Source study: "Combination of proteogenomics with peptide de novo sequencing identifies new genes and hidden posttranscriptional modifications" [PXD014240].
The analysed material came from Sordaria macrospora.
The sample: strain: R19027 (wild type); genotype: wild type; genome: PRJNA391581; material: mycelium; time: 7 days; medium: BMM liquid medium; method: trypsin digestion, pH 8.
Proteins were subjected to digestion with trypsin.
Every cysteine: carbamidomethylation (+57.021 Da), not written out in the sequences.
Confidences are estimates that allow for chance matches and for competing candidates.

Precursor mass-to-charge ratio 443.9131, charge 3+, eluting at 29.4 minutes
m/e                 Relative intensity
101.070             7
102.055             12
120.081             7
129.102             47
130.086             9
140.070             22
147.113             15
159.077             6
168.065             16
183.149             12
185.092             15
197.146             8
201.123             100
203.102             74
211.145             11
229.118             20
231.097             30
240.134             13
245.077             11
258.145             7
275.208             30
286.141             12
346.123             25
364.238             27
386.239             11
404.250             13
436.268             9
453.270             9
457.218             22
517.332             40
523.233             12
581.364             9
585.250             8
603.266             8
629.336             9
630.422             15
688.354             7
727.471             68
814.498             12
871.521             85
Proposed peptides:
* TEDIGSPLLEKK 0.99
PTMs: none; Chemical formula: C58H100N14O21; Calculated mass: 1328.7187 Da; Precursor mass error: -1.0 ppm; Matched intensity: 87%; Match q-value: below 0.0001; From protein: Ribonucleoside-diphosphate reductase (SMACR_07771, A0A8S8ZNK6); Precursor neutral mass: 1328.717 Da
Interpreted peaks: 147.11 is y1, 275.21 is y2, 404.25 is y3, 517.33 is y4, 630.42 is y5, 727.47 is y6, 364.24 is y6++, 814.50 is y7, 871.52 is y8, 436.27 is y8++, 231.10 is b2, 346.12 is b3, 603.27 is b6, 129.10 is y1-H2O, 130.09 is y1-NH3, 386.24 is y3-H2O, 585.25 is b6-H2O, 203.10 is a2, 183.15 is int PL-CO, 185.09 is int SP, 201.12 is int DI-CO, 211.15 is int PL, 229.12 is int DI, 240.13 is int EK-H2O, 245.08 is int ED, 258.15 is int EK, 286.14 is int DIG, 453.27 is int PLLE, 581.36 is int PLLEK, 102.06 is Imm-E